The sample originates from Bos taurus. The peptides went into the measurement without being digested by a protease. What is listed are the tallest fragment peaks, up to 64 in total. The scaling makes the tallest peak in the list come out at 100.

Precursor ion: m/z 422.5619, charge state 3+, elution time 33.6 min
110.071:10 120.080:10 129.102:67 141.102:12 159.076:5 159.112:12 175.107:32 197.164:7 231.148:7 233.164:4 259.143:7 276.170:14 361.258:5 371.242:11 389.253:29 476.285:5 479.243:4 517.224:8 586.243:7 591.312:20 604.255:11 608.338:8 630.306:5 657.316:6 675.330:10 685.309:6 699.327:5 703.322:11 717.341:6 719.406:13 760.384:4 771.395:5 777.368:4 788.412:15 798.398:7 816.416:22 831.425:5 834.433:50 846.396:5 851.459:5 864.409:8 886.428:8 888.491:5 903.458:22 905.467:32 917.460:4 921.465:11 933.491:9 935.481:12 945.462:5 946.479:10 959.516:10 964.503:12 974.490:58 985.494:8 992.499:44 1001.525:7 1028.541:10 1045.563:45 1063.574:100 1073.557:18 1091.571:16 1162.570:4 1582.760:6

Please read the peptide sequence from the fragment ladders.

For precursor m/z 422.5619 and charge 3+: neutral mass 1264.664 Da.

b series, N-terminal end first, starting from the mass of a proton (1.007):
b2 276.170: +275.163 = a gap (could be F + K, in either order)
b3 389.253: +113.083 = L/I
b4 476.285: +87.032 = S
b5 591.312: +115.027 = D
b6 719.406: +128.094 = K
b7 834.433: +115.027 = D
b8 905.467: +71.034 = A
b9 992.499: +87.032 = S
b10 1091.571: +99.072 = V
End of the b ladder to MH+ - H2O: 156.09 = a gap (could be R, or G + V, in either order)

Putting the steps together: (275.163 Da)LSDKDASV(156.09 Da). This is not a full sequence. L = Leu or Ile.

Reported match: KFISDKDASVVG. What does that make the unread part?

275.163: KF, 275.163 by calculation
156.09: VG, 156.090 by calculation
The whole peptide comes to 1264.666 Da, against 1264.664 measured.

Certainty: very strong, 99%
Fragment ions:
Imm-F: 120.080
internal AS: 159.076
y2: 175.107
b2-NH3: 259.143
b2: 276.170
a3: 361.258
b3-H2O: 371.242
b3: 389.253
b4: 476.285
b5: 591.312
b6: 719.406
b7-H2O: 816.416
b7: 834.433
b8: 905.467
a9: 964.503
b9-H2O: 974.490
b9: 992.499
a10: 1063.574
b10-H2O: 1073.557
b10: 1091.571